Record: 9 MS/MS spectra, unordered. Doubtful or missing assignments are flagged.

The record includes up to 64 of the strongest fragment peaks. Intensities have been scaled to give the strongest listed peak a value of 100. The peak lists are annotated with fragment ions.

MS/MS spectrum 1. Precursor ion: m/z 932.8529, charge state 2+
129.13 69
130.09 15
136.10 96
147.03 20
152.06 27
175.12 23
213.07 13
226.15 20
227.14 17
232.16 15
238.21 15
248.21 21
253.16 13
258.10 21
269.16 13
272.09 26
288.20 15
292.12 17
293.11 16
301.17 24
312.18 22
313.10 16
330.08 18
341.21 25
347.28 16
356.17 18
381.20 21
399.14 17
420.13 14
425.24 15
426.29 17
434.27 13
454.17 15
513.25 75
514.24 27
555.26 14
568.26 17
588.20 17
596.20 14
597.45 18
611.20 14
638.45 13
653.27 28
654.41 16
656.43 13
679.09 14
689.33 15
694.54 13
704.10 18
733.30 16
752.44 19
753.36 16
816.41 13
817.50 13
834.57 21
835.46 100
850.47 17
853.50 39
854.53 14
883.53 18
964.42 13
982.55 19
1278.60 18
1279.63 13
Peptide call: no confident match

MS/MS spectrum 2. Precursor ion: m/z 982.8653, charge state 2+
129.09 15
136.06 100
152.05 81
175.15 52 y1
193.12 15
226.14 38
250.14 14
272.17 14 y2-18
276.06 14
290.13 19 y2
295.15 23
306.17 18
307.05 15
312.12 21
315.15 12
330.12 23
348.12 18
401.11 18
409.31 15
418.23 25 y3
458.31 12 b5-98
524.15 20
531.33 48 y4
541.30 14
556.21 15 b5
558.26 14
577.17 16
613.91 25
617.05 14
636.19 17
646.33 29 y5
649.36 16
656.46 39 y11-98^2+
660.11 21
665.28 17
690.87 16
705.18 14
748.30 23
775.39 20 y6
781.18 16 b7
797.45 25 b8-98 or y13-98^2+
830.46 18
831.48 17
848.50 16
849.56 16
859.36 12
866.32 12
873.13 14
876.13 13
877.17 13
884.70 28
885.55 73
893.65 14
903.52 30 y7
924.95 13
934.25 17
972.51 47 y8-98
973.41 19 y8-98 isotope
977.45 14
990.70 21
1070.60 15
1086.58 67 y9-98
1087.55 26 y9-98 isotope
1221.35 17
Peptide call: GTDDS(ph)PKNS(ph)QEDLQDR
How sure: 0.85
Lower-ranked matches: GT(ph)DDSPKNS(ph)QEDLQDR, probability 0.10
The fragments leave the site open.
Intensity explained: 33%; Cleavages seen: 9 of 15

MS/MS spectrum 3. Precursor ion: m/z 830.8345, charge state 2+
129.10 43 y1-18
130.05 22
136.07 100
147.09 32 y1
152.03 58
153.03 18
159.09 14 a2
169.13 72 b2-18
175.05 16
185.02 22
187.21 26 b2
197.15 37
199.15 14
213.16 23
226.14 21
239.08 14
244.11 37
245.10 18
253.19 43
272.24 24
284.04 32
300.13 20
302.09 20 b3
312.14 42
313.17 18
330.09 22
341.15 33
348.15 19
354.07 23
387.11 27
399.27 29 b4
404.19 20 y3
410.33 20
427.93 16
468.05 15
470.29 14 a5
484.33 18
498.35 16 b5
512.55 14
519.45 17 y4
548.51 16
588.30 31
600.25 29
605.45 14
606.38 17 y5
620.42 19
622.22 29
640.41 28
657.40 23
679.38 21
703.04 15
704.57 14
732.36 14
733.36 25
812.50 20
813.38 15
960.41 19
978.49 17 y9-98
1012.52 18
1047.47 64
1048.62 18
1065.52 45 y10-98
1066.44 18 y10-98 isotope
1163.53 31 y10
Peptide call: VSDPVSSS(ph)ESSDQEK
How sure: 0.45
Lower-ranked matches: VSDPVSS(ph)SESSDQEK, probability 0.30; VSDPVSSSES(ph)SDQEK, probability 0.10; VSDPVSSSESS(ph)DQEK, probability 0.05
The fragments leave the site open.
Source protein: Treacle protein (Tcof1, O08784)

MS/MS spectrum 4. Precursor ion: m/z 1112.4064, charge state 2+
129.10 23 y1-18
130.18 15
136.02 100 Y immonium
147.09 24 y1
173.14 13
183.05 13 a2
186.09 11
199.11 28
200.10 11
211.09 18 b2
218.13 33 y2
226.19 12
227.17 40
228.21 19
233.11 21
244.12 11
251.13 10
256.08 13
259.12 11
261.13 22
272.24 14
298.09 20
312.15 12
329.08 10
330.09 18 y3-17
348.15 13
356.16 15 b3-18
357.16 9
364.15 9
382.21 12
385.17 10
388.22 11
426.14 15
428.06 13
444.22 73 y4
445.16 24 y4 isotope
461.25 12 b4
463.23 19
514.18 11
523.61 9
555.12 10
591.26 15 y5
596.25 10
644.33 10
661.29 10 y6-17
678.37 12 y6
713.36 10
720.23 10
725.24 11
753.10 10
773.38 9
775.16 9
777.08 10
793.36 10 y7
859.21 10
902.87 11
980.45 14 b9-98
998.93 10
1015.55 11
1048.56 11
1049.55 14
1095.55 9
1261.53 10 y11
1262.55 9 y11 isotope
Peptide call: LPYSDGYS(ph)DAS(ph)DDSFPEAK
How sure: 0.70
Lower-ranked matches: LPYS(ph)DGYSDAS(ph)DDSFPEAK, probability 0.20; LPYSDGY(ph)SDAS(ph)DDSFPEAK, probability 0.05
The fragments leave the site open.
Source protein: CTP synthase 2 (Ctps2, P70303)

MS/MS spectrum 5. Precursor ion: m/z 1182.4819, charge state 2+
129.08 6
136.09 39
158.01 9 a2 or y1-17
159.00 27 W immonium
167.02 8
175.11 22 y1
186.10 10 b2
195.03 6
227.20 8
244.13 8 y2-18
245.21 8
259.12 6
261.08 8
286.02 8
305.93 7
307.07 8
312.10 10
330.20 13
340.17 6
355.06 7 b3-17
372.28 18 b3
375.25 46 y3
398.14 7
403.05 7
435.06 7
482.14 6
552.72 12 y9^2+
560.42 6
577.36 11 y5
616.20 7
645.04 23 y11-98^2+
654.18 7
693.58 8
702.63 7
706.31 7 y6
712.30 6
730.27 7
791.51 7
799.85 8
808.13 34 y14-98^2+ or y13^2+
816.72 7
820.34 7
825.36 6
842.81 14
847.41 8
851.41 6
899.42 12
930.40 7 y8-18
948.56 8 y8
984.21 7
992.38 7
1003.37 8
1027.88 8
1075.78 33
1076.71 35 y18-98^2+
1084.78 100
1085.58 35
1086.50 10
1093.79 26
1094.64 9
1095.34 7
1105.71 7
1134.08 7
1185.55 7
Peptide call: NAWLS(ph)PNDS(ph)DRELESDLSR
How sure: 0.98
Intensity explained: 33%; Cleavages seen: 8 of 18; Source protein: Protein unc-13 homolog C (Unc13c, Q8K0T7)

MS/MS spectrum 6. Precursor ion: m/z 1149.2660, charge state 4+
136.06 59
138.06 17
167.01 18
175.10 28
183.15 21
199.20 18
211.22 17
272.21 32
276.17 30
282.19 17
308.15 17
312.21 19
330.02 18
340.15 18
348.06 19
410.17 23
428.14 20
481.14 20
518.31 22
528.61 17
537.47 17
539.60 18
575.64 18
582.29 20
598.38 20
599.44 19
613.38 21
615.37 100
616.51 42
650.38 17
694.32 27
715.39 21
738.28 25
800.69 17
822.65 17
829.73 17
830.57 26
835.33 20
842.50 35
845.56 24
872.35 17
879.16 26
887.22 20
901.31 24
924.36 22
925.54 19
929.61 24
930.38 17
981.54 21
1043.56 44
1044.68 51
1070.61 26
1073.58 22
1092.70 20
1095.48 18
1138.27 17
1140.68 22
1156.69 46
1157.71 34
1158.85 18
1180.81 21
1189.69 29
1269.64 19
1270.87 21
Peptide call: no peptide assigned

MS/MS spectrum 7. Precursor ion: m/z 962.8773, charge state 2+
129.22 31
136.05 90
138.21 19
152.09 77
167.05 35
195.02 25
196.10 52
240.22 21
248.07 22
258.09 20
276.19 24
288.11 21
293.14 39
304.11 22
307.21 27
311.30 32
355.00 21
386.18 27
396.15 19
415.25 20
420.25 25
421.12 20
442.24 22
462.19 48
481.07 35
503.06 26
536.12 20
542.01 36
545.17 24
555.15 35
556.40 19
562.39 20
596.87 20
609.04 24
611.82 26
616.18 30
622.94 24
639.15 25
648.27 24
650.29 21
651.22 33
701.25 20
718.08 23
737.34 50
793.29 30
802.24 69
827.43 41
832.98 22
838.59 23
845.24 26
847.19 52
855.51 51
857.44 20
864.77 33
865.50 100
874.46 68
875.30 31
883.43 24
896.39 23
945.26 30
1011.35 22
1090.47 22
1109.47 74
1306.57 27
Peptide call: no confident match

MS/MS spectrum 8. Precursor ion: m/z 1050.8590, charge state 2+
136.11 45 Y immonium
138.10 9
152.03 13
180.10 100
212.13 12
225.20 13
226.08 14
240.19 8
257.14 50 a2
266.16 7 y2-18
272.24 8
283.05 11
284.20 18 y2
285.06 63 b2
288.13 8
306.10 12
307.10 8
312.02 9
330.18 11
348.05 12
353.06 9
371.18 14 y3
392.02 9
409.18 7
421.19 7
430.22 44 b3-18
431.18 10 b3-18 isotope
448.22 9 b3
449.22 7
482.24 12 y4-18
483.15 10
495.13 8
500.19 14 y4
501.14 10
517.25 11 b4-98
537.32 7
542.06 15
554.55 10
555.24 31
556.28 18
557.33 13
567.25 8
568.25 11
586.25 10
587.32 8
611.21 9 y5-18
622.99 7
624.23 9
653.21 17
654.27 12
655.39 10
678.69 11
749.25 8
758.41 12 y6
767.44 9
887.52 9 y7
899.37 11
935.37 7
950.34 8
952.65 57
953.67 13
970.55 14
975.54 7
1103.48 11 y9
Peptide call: HFYS(ph)S(ph)SESEEEEESHK
How sure: 0.35
Lower-ranked matches: HFYS(ph)SS(ph)ESEEEEESHK, probability 0.30; HFYSS(ph)S(ph)ESEEEEESHK, probability 0.20; HFYS(ph)SSES(ph)EEEEESHK, probability 0.05
The fragments leave the site open.
Source protein: SH3-containing GRB2-like protein 3-interacting protein 1 (Sgip1, Q8VD37)

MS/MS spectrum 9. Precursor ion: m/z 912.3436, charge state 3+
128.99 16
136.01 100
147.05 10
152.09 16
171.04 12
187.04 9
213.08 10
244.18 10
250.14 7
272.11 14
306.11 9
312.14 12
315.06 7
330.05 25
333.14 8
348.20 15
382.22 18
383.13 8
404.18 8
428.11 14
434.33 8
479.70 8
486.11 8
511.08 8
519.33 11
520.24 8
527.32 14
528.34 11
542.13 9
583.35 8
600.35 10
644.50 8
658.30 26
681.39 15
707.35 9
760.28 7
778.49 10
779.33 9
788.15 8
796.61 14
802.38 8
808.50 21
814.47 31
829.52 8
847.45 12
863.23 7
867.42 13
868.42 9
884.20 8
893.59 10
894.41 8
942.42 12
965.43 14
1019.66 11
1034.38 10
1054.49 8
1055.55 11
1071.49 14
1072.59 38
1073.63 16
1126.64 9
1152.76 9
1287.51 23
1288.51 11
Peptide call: not identified

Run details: Species: Mus musculus. Recorded on Orbitrap Fusion Lumos. MS2 resolution: low (0.5 m/z tolerance).